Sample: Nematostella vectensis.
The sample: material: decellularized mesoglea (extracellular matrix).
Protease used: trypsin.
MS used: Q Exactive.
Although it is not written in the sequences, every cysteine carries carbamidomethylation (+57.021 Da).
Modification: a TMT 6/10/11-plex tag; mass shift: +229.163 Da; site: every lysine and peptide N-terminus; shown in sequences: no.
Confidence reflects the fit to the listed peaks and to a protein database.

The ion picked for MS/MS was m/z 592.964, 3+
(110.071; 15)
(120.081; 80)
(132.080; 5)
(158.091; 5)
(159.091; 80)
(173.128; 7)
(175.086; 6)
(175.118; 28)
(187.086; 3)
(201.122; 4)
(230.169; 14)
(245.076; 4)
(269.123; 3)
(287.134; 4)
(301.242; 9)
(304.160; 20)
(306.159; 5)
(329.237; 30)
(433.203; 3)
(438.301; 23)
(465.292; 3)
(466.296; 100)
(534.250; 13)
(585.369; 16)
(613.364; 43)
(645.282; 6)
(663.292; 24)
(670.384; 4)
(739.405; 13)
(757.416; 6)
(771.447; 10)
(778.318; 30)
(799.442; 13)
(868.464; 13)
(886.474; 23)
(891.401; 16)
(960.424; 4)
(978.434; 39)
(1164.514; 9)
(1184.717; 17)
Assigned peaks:
110.071	immonium H
120.081	immonium F
158.091	y1-17
159.091	immonium W
173.128	int SL-28
175.118	y1
201.122	int SL
230.169	tag ion
245.076	int DE
287.134	y2-17
301.242	a1
304.160	y2
329.237	b1
433.203	y3
438.301	a2
466.296	b2
534.250	y4
585.369	a3
613.364	b3
645.282	y5-18
663.292	y5
771.447	a4
778.318	y6
799.442	b4
868.464	b5-18
886.474	b5
891.401	y7
960.424	y8-18
978.434	y8
1164.514	y9
Peptide call: VHFWSLDETEER
ID confidence: very high
Runners-up: -
Chemical formula: C77[13C]4H118N19[15N]O25 | Explained intensity: 91% | Bond coverage: 11 of 11 | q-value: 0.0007 | From protein: C2 domain-containing protein (NEMVEDRAFT_v1g170650, A7SHC3) | Residues: 261-272 | Protein's organism: Nematostella vectensis | Precursor neutral mass: 1775.870 Da | Order not shown by the fragments: none